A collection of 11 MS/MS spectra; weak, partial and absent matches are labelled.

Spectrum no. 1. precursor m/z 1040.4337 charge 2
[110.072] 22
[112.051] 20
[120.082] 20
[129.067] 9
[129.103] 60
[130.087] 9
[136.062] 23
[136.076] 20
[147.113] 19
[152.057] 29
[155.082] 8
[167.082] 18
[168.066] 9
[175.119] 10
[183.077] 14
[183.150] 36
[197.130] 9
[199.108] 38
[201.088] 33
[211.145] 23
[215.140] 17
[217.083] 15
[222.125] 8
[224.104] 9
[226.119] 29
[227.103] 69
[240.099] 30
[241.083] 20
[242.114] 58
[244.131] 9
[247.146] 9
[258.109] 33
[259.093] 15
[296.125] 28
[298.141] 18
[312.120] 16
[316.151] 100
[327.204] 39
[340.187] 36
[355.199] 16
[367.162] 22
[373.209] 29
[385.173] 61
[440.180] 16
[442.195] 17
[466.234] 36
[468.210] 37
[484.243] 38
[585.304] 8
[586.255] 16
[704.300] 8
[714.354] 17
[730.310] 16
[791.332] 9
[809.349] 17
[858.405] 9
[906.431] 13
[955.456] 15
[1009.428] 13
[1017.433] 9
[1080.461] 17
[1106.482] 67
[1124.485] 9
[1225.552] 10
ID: SGPLEMDKPPGDGNTTS[Phospho]PEA
ID confidence: 80%
Close rivals: SGPLEMDKPPGDGNT[Phospho]TSPEA, probability 5%
The fragments leave the site open.
Peak labels under the best match: 316.15: y_3, 385.17: y_4-H3PO4, 242.11: b_3, 327.20: a_4, 484.24: b_5, 466.23: b_5-H2O, 340.19: int PLE, 201.09: y_2-H2O, 367.16: int PPGD, 298.14: y_3-H2O, 714.35: int PLEMDK, 586.26: int PLEMD, 730.31: b_7, 355.20: b_4, 955.46: b_9, 858.41: b_8, 224.10: b_3-H2O, 1124.49: y_12-H3PO4

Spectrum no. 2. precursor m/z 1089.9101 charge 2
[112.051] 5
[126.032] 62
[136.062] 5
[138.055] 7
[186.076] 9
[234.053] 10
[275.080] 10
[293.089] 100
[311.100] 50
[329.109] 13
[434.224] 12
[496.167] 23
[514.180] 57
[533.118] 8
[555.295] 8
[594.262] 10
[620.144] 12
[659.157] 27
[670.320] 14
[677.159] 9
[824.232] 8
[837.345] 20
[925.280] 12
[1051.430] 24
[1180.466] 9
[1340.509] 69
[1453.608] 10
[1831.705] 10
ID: DSGASGSGGYDSSS[Phospho]DVDFNFK
ID confidence: 25%
Close rivals: DSGASGSGGYDSS[Phospho]SDVDFNFK, probability 15%; DSGASGSGGYDS[Phospho]SSDVDFNFK, probability 10%
The fragments leave the site open.
Peak labels under the best match: 1340.51: y_11, 1051.43: y_8, 670.32: y_5, 1831.71: y_17-NH3, 555.30: y_4

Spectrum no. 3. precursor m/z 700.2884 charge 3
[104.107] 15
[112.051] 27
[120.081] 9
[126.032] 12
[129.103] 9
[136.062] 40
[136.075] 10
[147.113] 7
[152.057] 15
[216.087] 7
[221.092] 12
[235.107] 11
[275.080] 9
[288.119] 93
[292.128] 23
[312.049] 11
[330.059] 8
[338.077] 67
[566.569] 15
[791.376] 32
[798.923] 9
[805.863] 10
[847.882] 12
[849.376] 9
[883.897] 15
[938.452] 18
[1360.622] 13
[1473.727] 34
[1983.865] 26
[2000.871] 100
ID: SFS[Phospho]SGDKENEFDSEEALK
ID confidence: 80%
Close rivals: SFSS[Phospho]GDKENEFDSEEALK, probability 10%
The fragments leave the site open.
Peak labels under the best match: 791.38: y_7, 938.45: y_8, 883.90: y_16-H3PO4++, 235.11: b_2, 805.86: y_14++, 129.10: y_1-H2O, 849.38: y_15++, 120.08: imm F, 147.11: y_1

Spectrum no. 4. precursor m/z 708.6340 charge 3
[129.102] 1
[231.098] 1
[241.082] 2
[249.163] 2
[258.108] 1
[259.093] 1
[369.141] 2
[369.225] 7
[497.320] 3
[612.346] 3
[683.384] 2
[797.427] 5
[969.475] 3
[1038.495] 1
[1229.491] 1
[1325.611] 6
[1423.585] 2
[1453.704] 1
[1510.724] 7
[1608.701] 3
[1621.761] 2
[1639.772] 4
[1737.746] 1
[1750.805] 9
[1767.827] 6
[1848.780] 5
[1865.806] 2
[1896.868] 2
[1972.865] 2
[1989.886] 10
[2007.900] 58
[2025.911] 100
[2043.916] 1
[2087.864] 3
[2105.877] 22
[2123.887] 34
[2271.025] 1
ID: EEQEGKGTES[Phospho]GDNADKPPR
ID confidence: 85%
Close rivals: EEQEGKGT[Phospho]ESGDNADKPPR, probability 15%
The fragments leave the site open.
Peak labels under the best match: 2123.89: precursor, 369.23: y_3, 1510.72: y_15-H3PO4, 1767.83: y_17-H3PO4, 1325.61: y_13-H3PO4, 797.43: y_7, 1848.78: y_17-NH3, 1639.77: y_16-H3PO4, 1608.70: y_15, 497.32: y_4, 969.48: y_9, 612.35: y_5, 369.14: b_3-H2O, 1423.59: y_13, 1896.87: y_18-H3PO4, 1865.81: y_17, 249.16: y_4++, 683.38: y_6, 241.08: b_2-H2O, 1453.70: y_14-H3PO4, 1737.75: y_16, 231.10: a_2, 1229.49: b_12-H3PO4, 259.09: b_2, 1038.50: y_10-H3PO4

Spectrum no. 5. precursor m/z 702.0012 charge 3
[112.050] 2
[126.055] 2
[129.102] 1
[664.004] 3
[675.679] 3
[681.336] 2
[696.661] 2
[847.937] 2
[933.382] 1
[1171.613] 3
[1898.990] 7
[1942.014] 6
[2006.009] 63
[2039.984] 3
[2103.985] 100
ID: RSSY[Phospho]SGSKPIM[Oxidation]ITAPQER
ID confidence: 20%
Close rivals: RS[Phospho]SYSGSKPIM[Oxidation]ITAPQER, probability 10%; RSS[Phospho]YSGSKPIM[Oxidation]ITAPQER, probability 10%; RSSYS[Phospho]GSKPIM[Oxidation]ITAPQER, probability 10%
The fragments leave the site open.
Peak labels under the best match: 2103.99: precursor, 1171.61: y_10, 933.38: b_8

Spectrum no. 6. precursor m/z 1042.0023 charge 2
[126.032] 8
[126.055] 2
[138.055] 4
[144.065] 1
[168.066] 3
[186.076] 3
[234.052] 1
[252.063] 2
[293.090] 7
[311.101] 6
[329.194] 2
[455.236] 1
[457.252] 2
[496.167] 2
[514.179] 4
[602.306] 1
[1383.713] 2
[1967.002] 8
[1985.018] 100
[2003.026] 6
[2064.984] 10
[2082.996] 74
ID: TRQS[Phospho]FTEENVQLIQPGR
ID confidence: 60%
Close rivals: T[Phospho]RQSFTEENVQLIQPGR, probability 25%
The fragments leave the site open.
Peak labels under the best match: 2083.00: precursor, 329.19: y_3, 457.25: y_4, 1383.71: y_12, 602.31: b_5-H3PO4, 455.24: b_4-H3PO4

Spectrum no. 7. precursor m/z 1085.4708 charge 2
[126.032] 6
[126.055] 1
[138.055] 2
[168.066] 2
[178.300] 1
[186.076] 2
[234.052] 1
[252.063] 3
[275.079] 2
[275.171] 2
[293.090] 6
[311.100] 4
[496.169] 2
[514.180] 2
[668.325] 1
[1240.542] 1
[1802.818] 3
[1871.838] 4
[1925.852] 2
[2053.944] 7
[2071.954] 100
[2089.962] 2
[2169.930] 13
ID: S[Phospho]ISSSQLFGERDDETYGAK
ID confidence: 55%
Close rivals: SIS[Phospho]SSQLFGERDDETYGAK, probability 25%
The fragments leave the site open.
Peak labels under the best match: 2169.93: precursor, 1871.84: y_17-H2O, 1802.82: y_16, 1925.85: b_18-H3PO4, 275.17: y_3, 1240.54: y_11, 668.33: y_6

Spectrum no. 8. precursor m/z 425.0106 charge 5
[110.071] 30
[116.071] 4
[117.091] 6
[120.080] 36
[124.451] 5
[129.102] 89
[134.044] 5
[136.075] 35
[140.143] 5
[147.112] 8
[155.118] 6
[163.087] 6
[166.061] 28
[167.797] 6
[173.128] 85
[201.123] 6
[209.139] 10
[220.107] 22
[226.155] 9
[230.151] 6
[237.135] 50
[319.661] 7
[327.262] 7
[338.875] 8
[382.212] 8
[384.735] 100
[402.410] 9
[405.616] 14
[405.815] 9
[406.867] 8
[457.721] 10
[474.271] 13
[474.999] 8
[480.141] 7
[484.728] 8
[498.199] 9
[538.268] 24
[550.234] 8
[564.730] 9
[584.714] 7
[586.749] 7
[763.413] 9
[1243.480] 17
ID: KYSTS[Phospho]HLDAFKPKPFM[Oxidation]K
ID confidence: 30%
Close rivals: KYS[Phospho]TSHLDAFKPKPFM[Oxidation]K, probability 25%; KY[Phospho]STSHLDAFKPKPFM[Oxidation]K, probability 20%; KYST[Phospho]SHLDAFKPKPFM[Oxidation]K, probability 10%
The fragments leave the site open.
Peak labels under the best match: 129.10: y_1-H2O, 120.08: imm F, 136.08: imm Y, 110.07: imm H, 538.27: y_4, 474.27: y_4-CH4SO, 457.72: b_8-H3PO4++, 498.20: b_8-NH3++, 763.41: y_6, 382.21: y_6++, 147.11: y_1, 230.15: y_2-CH4SO

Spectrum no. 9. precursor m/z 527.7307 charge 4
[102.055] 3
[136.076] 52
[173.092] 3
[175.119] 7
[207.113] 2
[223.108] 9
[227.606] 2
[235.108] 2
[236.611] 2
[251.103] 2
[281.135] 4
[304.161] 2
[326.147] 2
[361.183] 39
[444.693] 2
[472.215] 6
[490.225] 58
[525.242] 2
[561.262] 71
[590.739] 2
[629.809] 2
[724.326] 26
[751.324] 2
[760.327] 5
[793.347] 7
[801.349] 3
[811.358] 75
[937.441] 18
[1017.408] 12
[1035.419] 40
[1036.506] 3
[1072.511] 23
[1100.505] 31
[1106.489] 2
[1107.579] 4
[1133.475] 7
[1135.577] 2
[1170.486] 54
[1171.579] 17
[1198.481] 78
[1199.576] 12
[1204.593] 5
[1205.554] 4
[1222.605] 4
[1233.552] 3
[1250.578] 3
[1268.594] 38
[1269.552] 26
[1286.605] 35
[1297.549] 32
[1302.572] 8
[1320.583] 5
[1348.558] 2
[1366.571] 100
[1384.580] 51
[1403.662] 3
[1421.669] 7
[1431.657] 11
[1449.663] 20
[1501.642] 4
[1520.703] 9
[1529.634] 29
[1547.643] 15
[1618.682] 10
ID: RS[Phospho]SRPHSM[Oxidation]YVSYAEGER
ID confidence: 50%
Close rivals: RSS[Phospho]RPHSM[Oxidation]YVSYAEGER, probability 40%; RSSRPHS[Phospho]M[Oxidation]YVSYAEGER, probability 5%
The fragments leave the site open.
Peak labels under the best match: 1366.57: b_11-H2O, 1198.48: b_9, 811.36: y_7, 561.26: y_5, 490.23: y_4, 1170.49: a_9, 136.08: imm Y, 1384.58: b_11, 1035.42: b_8, 361.18: y_3, 1286.61: b_11-H3PO4, 1297.55: b_10, 1100.51: b_9-H3PO4, 1529.63: b_12-H2O, 1269.55: a_10, 724.33: y_6, 1449.66: b_12-H3PO4, 937.44: b_8-H3PO4, 1547.64: b_12, 1199.58: b_10-H3PO4, 1017.41: b_8-H2O, 1618.68: b_13, 1520.70: b_13-H3PO4, 223.11: int SY-CO, 175.12: y_1, 793.35: y_7-H2O, 472.22: y_4-H2O, 1320.58: b_11-CH4SO, 281.14: y_5++, 1233.55: b_10-CH4SO, 801.35: b_6, 102.06: imm E, 207.11: int YA-CO, 235.11: int YA, 251.10: int SY, 444.69: b_7++, 236.61: y_4-H2O++, 304.16: y_2, 590.74: b_9-H2O++

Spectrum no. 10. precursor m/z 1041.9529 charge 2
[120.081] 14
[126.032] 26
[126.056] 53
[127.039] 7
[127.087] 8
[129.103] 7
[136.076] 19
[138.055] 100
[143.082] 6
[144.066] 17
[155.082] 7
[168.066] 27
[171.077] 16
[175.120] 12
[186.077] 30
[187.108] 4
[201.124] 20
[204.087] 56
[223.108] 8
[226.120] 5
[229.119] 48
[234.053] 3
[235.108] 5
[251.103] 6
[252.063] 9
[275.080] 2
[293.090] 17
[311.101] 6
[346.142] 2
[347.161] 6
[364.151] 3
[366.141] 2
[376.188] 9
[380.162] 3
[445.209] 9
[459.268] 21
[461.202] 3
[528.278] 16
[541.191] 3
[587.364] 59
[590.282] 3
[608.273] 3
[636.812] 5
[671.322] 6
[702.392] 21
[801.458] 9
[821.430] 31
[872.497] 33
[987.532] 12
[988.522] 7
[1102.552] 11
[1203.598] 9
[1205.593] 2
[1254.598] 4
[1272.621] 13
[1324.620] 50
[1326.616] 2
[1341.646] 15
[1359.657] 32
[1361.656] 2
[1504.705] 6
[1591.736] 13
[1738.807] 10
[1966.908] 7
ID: VEFSYSS[Phospho]TDDAVDKGQVR
ID confidence: 95%
Close rivals: none close
Peak labels: 587.36: y_5, 229.12: b_2, 872.50: y_8, 1359.66: y_13-H3PO4, 459.27: y_4, 702.39: y_6, 201.12: a_2, 136.08: imm Y, 120.08: imm F, 1272.62: y_12-H3PO4, 987.53: y_9, 175.12: y_1, 1102.55: y_10, 376.19: b_3, 445.21: b_4-H2O, 1203.60: y_11, 801.46: y_7, 636.81: y_12-H3PO4++, 364.15: int EFS, 608.27: b_5-H2O, 346.14: int EFS-H2O

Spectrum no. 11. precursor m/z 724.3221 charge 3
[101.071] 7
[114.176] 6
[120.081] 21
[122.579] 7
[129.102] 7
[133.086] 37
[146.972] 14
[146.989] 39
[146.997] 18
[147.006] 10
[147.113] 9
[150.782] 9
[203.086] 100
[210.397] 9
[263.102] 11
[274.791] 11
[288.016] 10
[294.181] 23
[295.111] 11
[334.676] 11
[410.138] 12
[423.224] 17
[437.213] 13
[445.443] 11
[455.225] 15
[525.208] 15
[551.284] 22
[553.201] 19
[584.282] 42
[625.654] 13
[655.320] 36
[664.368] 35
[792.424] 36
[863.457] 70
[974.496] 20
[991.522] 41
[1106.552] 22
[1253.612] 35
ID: ATS[Phospho]NVFAM[Oxidation]FDQAQIQEFK
ID confidence: 60%
Close rivals: AT[Phospho]SNVFAM[Oxidation]FDQAQIQEFK, probability 40%
The fragments leave the site open.
Peak labels under the best match: 863.46: y_7, 991.52: y_8, 792.42: y_6, 1253.61: y_10, 664.37: y_5, 294.18: y_2, 551.28: y_4, 1106.55: y_9, 120.08: imm F, 974.50: y_8-NH3, 553.20: b_5, 423.22: y_3, 525.21: a_5, 455.23: b_5-H3PO4, 410.14: int M[Oxidation]FD, 295.11: int M[Oxidation]F, 263.10: int FD, 147.11: y_1, 101.07: imm Q, 129.10: y_1-H2O

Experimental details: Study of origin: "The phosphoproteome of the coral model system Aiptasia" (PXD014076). The sample comes from Exaiptasia diaphana. Phosphoproteomics of the sea anemone Aiptasia comparing aposymbiotic (symbiont-free) and symbiotic anemones. The proteins had been digested by trypsin. Fragment m/z values are singly charged equivalents where a charge could be assigned, and as recorded otherwise.